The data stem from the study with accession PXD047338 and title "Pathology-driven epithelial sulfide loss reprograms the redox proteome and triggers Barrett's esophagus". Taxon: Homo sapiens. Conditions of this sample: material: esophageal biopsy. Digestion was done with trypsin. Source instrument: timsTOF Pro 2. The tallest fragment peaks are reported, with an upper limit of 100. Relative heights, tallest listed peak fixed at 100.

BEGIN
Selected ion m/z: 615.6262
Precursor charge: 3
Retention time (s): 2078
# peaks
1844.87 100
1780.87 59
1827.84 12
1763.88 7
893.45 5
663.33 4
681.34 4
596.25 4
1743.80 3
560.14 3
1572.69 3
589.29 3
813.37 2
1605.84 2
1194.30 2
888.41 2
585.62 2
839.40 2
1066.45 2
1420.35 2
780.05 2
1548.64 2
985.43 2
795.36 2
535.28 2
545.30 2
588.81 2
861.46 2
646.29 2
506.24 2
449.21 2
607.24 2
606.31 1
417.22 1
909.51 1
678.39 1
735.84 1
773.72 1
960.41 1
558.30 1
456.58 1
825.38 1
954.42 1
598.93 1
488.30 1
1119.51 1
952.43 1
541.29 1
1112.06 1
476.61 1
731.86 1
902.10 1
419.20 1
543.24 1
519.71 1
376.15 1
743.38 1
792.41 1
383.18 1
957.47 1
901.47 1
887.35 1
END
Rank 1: RYEM[+15.9949]LQDNVEGYRR [90%]
PTMs: oxidation on M4; Mass error: -3.7 ppm; Intensity explained: 43%; Backbone bonds with an ion: 5 of 13; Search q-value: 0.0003; Observed mass: 1843.857 Da; Order taken from the database: R1-E3, L5-Q6, V9-R14
Assigned peaks: 419.20 is b6 2+; 449.21 is b3; 596.25 is b4; 663.33 is y5-NH3; 893.45 is y7; 952.43 is b7; 1066.45 is b8; 1119.51 is y9-NH3; 1844.87 is precursor